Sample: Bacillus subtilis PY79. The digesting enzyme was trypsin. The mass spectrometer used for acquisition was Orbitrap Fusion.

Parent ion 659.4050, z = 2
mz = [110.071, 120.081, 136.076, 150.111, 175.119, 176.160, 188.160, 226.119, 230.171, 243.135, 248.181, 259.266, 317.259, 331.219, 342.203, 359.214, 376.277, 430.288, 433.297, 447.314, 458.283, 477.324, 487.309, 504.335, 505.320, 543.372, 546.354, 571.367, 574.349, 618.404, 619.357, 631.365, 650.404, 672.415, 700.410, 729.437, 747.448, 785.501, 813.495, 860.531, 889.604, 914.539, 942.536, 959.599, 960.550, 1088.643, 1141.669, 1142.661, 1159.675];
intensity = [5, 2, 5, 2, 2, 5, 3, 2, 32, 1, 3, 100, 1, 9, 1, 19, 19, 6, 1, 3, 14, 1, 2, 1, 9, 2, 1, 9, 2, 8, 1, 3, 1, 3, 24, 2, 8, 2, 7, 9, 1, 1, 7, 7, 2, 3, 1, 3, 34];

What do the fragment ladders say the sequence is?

The precursor m/z of 659.4050 at charge 2+ translates to a neutral mass of 1316.795 Da.

y ladder, read from the C-terminal end, beginning with water plus a proton (19.018):
y1 376.277: +357.259 = K(+229.16)
y2 505.320: +129.043 = E
y3 618.404: +113.084 = L/I
y4 747.448: +129.044 = E
y5 860.531: +113.083 = L/I
y6 959.599: +99.068 = V
Final y -> MH+: 358.20 = E with the terminal +229.16

b ions: N-terminus first, starting mass one proton (1.007):
b1 359.214: +358.207 = E with the terminal +229.16
b2 458.283: +99.069 = V
b3 571.367: +113.084 = L/I
b4 700.410: +129.043 = E
b5 813.495: +113.085 = L/I
b6 942.536: +129.041 = E
Spacing between the final b ion and MH+ minus water: 357.26 = K(+229.16)

(tmt)-EVLEIEK(tmt) matches; calculated mass 1316.796 Da. Note that the steps do not separate L from I.

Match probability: 0.99
Labelled peaks: 230.17 (tag ion) | 243.14 (internal LE) | 331.22 (a1) | 342.20 (internal VLE) | 359.21 (b1) | 376.28 (y1) | 430.29 (a2) | 458.28 (b2) | 487.31 (y2-H2O) | 505.32 (y2) | 543.37 (a3) | 571.37 (b3) | 618.40 (y3) | 650.40 (precursor-H2O++) | 672.42 (a4) | 700.41 (b4) | 729.44 (y4-H2O) | 747.45 (y4) | 785.50 (a5) | 813.50 (b5) | 860.53 (y5) | 914.54 (a6) | 942.54 (b6) | 959.60 (y6)